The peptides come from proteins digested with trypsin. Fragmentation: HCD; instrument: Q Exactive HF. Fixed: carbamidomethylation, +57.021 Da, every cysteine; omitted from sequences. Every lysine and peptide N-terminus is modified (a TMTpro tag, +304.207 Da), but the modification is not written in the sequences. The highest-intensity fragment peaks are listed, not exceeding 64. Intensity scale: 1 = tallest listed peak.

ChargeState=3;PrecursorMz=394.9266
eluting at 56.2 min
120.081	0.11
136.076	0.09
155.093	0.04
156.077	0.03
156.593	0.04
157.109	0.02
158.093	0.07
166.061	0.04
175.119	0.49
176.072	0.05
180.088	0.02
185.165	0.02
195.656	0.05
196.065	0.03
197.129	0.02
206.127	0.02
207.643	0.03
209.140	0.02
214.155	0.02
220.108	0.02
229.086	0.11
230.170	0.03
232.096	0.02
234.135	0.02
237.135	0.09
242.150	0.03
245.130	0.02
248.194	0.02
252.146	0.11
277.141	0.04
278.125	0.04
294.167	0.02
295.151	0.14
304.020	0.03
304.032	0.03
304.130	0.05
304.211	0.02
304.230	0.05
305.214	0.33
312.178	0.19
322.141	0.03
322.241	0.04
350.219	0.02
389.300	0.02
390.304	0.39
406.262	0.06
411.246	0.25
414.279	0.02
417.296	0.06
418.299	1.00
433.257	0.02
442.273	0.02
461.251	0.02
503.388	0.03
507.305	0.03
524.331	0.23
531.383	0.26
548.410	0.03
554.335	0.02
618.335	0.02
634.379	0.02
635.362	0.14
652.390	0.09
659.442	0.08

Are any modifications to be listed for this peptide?
No, nothing to report.

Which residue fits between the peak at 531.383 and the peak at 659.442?
The gap equals 128.059 and corresponds to glutamine (Q), which has a residue mass of 128.059.

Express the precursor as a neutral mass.
In daltons, 1181.758, from (m/z − 1.00728) × 3.

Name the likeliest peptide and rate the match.
1) IIQLVHR (0.99)

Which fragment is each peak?
y2²⁺	156.593
y1-H2O	157.109
y1-NH3	158.093
y1	175.119
y3²⁺	206.127
internal VH-CO	209.140
internal IQ-CO	214.155
internal VH	237.135
internal IQ	242.150
y2-H2O	294.167
y2-NH3	295.151
whole tag	305.214
y2	312.178
internal LVH	350.219
a1	390.304
y3	411.246
b1	418.299
a2	503.388
y4-NH3	507.305
y4	524.331
b2	531.383
y5-NH3	635.362
y5	652.390
b3	659.442

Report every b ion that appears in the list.
b1, b2 and b3.

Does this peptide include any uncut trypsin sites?
Missed cleavages: none.

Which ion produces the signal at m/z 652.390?
You are looking at y5 at m/z 652.390, which corresponds to the last 5 residues (QLVHR), charge 1+.